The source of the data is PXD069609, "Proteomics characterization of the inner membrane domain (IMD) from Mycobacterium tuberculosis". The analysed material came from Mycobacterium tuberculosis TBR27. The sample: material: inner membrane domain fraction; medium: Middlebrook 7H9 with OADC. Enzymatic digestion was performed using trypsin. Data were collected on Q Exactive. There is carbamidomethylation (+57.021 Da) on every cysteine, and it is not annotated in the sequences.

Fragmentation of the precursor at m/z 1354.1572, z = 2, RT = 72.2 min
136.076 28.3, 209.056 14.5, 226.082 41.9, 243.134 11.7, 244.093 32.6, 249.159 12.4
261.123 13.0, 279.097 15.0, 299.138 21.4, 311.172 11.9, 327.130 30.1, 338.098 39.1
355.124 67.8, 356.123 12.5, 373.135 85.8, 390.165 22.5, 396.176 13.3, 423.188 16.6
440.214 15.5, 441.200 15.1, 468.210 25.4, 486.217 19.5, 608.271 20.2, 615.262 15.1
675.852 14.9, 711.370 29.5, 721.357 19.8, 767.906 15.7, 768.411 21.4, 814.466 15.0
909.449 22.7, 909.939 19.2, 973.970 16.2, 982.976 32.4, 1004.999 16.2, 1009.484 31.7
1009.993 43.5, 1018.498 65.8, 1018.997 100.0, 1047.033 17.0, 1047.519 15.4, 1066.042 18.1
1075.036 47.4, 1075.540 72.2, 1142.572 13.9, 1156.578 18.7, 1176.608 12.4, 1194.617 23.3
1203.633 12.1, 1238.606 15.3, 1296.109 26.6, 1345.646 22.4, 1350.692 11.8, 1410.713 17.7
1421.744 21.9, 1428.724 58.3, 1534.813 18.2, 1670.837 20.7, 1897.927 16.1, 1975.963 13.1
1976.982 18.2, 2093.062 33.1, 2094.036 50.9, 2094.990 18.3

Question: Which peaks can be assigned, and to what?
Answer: 396.176 is y3 +YDV; 2093.062 is y17; 1047.033 is y17^2; 244.093 is b2 +EN; 373.135 is b3 +E; 486.217 is b4 +I; 615.262 is b5 +E; 1194.617 is b10; 1428.724 is b12 +PH; 909.449 is b15^2 +PYE; 982.976 is b16^2 +F; 1018.498 is b17^2 +A; 1075.036 is b18^2 +L; 1156.578 is b19^2 +Y; 226.082 is b2-H2O; 355.124 is b3-H2O; 468.210 is b4-H2O; 1176.608 is b10-H2O; 1410.713 is b12-H2O; 1670.837 is b14-H2O; 973.970 is b16-H2O^2; 1009.484 is b17-H2O^2; 1009.993 is b17-NH3^2; 1066.042 is b18-H2O^2; 1345.646 is precursor-NH3^2; 243.134 is internal EI; 261.123 is internal PY; 279.097 is internal YD; 299.138 is internal YY-CO; 311.172 is internal PVN; 327.130 is internal YY; 390.165 is internal PYE; 440.214 is internal LYY; 608.271 is internal PYEFA; 721.357 is internal PYEFAL; 136.076 is Y immonium; 356.123 is b3-H2O 13C; 909.939 is b15^2 13C; 1018.997 is b17^2 13C; 1047.519 is y17^2 13C; 1075.540 is b18^2 13C; 2094.036 is y17 13C

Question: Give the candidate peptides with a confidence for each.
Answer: ENEIEPVNIRPHPYEFALYYDV - 99%

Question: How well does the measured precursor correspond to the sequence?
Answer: The calculated m/z comes out at 1354.1556, for an error of +1.2 ppm.

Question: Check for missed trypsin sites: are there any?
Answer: None present.